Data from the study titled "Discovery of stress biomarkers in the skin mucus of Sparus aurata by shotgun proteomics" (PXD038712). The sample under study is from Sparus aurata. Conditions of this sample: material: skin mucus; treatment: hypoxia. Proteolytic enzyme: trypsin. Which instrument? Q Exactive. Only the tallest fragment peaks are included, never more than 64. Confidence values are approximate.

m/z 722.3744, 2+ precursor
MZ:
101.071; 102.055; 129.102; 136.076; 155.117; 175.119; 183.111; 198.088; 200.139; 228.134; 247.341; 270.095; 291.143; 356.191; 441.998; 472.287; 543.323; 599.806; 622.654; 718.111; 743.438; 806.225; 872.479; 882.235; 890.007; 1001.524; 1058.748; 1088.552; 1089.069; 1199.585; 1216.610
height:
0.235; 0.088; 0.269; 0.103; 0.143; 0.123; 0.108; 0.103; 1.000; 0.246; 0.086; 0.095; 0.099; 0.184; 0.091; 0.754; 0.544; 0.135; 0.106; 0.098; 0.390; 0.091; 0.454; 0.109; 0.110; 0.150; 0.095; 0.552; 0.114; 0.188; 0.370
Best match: NIQSEESIAPSLR (99%)
Modified residues: none
Molecular formula: C60H102N18O23
Calculated monoisotopic mass: 1442.7365 Da
Precursor mass error: -1.6 ppm
Intensity explained: 75%
Cleavages seen: 8 of 12
Protein's organism: Sparus aurata
Neutral mass: 1442.734 Da
Residues the ladder does not order: N1-I2, S7-I8, P10-L12
Ions assigned:
101.071: imm Q
102.055: imm E
175.119: y1+
200.139: a2+
228.134: b2+
356.191: b3+
472.287: y4+
543.323: y5+
599.806: y11-H2O++
743.438: y7+
872.479: y8+
1001.524: y9+
1088.552: y10+
1199.585: y11-NH3+
1216.610: y11+